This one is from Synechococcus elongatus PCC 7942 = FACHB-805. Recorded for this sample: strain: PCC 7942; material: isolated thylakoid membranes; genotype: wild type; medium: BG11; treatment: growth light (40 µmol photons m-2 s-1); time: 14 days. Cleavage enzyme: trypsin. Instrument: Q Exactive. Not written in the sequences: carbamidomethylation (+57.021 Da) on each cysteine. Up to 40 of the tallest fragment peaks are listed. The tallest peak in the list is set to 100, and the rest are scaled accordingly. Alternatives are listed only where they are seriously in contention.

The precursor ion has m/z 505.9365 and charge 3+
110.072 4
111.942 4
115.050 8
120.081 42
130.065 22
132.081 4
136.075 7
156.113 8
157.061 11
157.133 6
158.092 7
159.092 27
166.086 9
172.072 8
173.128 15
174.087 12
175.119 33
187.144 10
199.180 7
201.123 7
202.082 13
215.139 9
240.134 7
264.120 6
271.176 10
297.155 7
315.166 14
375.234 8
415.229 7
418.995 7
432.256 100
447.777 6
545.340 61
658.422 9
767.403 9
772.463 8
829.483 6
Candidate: NSLADWGNLLGSIR
Confidence in the match: very high
Runners-up: n/a
Molecular formula: C66H106N20O21 | Intensity explained: 65% | Neutral mass: 1514.788 Da
Peak labels:
110.072 4 ?
111.942 4 ?
115.050 8 ?
120.081 42 ?
130.065 22 ?
132.081 4 ?
136.075 7 ?
156.113 8 ?
157.061 11 ?
157.133 6 ?
158.092 7 y1-NH3
159.092 27 Imm-W
166.086 9 ?
172.072 8 int(GN)
173.128 15 int(SL-CO)
174.087 12 a2
175.119 33 y1
187.144 10 ?
199.180 7 ?
201.123 7 int(SL)
202.082 13 b2
215.139 9 ?
240.134 7 ?
264.120 6 ?
271.176 10 y2-NH3
297.155 7 b3-H2O
315.166 14 b3
375.234 8 y3
415.229 7 y4-NH3
418.995 7 ?
432.256 100 y4
447.777 6 ?
545.340 61 y5
658.422 9 y6
767.403 9 ?
772.463 8 y7
829.483 6 y8